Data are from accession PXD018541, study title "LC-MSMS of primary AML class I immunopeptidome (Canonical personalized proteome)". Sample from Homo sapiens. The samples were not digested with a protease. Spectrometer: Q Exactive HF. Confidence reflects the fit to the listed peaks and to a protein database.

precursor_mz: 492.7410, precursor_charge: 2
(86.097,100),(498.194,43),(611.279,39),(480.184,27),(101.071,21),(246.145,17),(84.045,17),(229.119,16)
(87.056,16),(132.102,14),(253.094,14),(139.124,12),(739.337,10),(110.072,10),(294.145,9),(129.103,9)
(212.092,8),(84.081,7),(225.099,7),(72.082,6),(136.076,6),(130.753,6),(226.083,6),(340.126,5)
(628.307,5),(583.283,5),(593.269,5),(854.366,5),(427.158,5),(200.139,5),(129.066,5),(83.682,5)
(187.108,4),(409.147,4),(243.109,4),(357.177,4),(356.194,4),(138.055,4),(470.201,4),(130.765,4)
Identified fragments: 84.045: imm Q-NH3, 86.097: imm L/I, 87.056: imm N, 101.071: imm Q, 110.072: imm H, 132.102: y1, 225.099: a2, 229.119: y2-NH3, 243.109: internal QN, 246.145: y2, 253.094: b2, 340.126: b3, 356.194: y3-H2O, 357.177: y3-NH3, 409.147: b4-H2O, 427.158: b4, 470.201: a5, 480.184: b5-H2O, 498.194: b5, 583.283: a6, 593.269: b6-H2O, 611.279: b6, 739.337: b7
Top candidate: DHSSALQNI
Match probability: 99%
Not ruled out: none
PTMs: none
Chemical formula: C40H65N13O16
Mass error: +0.2 ppm
Share of listed intensity explained: 79%
Bonds covered: 7 of 8
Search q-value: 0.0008
Protein: Vacuolar protein sorting-associated protein 45 (VPS45, Q9NRW7)
Position in protein: 362-370
Neutral mass: 983.467 Da